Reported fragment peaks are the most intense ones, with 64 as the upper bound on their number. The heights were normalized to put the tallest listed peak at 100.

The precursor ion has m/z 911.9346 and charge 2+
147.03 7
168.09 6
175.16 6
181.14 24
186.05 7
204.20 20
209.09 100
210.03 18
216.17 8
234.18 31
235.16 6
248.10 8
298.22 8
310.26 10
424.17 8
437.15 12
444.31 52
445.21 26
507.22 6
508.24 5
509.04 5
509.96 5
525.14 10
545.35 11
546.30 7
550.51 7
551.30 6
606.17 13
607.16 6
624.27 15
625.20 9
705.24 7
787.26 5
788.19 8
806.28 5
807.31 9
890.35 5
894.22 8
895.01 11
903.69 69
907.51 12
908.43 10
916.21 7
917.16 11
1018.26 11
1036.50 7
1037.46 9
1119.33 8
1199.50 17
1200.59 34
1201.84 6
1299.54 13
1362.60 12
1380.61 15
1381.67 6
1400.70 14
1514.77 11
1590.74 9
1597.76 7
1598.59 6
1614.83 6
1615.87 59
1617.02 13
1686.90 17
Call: HATNTVYETTC[Carbamidomethyl]TPISK - confident
PTMs: carbamidomethylation on C11; Chemical formula: C77H123N21O28S; Explained intensity: 43%; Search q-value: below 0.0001; Observed mass: 1821.855 Da
Explained peaks: 147.03 y1 | 181.14 a2 | 209.09 b2 | 216.17 y2-H2O | 234.18 y2 | 310.26 b3 | 424.17 b4 | 444.31 y4 | 507.22 b5-H2O | 509.96 y9-H2O²⁺ | 525.14 b5 | 545.35 y5 | 606.17 b6-H2O | 624.27 b6 | 705.24 y6 | 787.26 b7 | 806.28 y7 | 890.35 y8-NH3 | 907.51 y8 | 1036.50 y9 | 1199.50 y10 | 1362.60 b12-NH3 | 1597.76 y14-NH3 | 1598.59 y14-NH3+i | 1614.83 y14

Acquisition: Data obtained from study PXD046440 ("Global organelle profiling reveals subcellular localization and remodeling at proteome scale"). Species listed for the study: Homo sapiens and Human coronavirus OC43. Sample details: strain: HEK293; material: cells. Protease used: trypsin. Data were collected with HCD fragmentation on Orbitrap Fusion Lumos. Fragment m/z values are accurate only to about 0.5.